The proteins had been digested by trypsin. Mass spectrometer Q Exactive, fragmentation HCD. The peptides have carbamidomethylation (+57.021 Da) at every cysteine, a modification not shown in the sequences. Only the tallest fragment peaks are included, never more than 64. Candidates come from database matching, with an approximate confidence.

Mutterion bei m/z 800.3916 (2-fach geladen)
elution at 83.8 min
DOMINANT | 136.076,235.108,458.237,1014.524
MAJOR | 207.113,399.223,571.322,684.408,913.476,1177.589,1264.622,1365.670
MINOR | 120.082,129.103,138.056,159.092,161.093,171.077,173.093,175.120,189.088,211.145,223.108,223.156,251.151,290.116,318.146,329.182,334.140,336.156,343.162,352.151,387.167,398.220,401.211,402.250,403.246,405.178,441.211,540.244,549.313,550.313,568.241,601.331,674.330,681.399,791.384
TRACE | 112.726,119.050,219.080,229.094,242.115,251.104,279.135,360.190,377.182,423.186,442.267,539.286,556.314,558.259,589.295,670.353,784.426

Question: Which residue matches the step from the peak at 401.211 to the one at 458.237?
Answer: Spacing 57.026 -> glycine (G), residue mass 57.021.

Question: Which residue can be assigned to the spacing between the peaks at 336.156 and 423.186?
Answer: It works out to 87.030, which fits serine (S) (residue mass 87.032).

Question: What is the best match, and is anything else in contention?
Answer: YATSYTNDILGPER - 0.99

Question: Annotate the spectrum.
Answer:
ion	m/z
y1 +R	175.120
y3 +PE	401.211
y4 +G	458.237
y5 +L	571.322
y6 +I	684.408
y8 +ND	913.476
y9 +T	1014.524
y10 +Y	1177.589
y10 2+	589.295
y11 +S	1264.622
y12 +T	1365.670
b2 +YA	235.108
b3 +T	336.156
b4 +S	423.186
y4-NH3	441.211
y12-H2O 2+	674.330
b3-H2O	318.146
b4-H2O	405.178
b5-H2O	568.241
a2	207.113
precursor-H2O 2+	791.384
internal TS-CO	161.093
internal TS-H2O	171.077
internal AT	173.093
internal TS	189.088
internal SY-CO	223.108
internal SY	251.104
internal TSY-H2O	334.140
internal NDI	343.162
internal TSY	352.151
internal DILG	399.223
imm(Y)	136.076

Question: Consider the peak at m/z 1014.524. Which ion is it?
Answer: At m/z 1014.524: y9, corresponding to the last 9 residues (TNDILGPER), charge 1+.

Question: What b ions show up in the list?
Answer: b2, b3 and b4.

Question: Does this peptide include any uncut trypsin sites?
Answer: No.

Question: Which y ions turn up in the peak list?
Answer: y1, y3, y4, y5, y6, y8, y9, y10, y11 and y12.